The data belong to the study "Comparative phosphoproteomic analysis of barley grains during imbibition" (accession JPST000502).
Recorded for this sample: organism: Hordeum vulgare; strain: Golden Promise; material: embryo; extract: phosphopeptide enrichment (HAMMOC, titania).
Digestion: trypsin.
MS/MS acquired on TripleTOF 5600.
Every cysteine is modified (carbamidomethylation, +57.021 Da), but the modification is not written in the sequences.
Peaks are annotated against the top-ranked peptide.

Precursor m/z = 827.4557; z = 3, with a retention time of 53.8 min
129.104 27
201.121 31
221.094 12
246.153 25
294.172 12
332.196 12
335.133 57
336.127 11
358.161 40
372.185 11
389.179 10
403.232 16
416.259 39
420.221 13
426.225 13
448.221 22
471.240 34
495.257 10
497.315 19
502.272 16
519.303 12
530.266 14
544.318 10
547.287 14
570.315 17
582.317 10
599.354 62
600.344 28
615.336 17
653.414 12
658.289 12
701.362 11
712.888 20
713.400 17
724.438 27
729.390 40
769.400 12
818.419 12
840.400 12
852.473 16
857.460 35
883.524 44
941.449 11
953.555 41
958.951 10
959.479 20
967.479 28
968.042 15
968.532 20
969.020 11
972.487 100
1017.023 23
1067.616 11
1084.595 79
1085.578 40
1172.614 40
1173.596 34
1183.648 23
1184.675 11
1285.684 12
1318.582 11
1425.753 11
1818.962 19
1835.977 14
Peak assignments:
246.153	y2
416.259	y4
544.318	y5
729.390	y7
857.460	y8
972.487	y9
1085.578	y10
1172.614	y11
1285.684	y12
883.524	b9
1067.616	b11
969.020	b19^2
Match: AVLKIGATEPSQLSIDQNAQGLAR
ID confidence: 0.90
Formula: C106H182N32O36 | Mass error: +2.3 ppm | Intensity explained: 28% | Residues the ladder does not order: A1-E9, P10-S11, N18-A19, G21-L22, A23-R24
Likely interfering peptide: DIELVMTQAGVPRPK (2+), giving b3 358.161, y4 497.315, b5 570.315, y9 953.555, y10 1084.595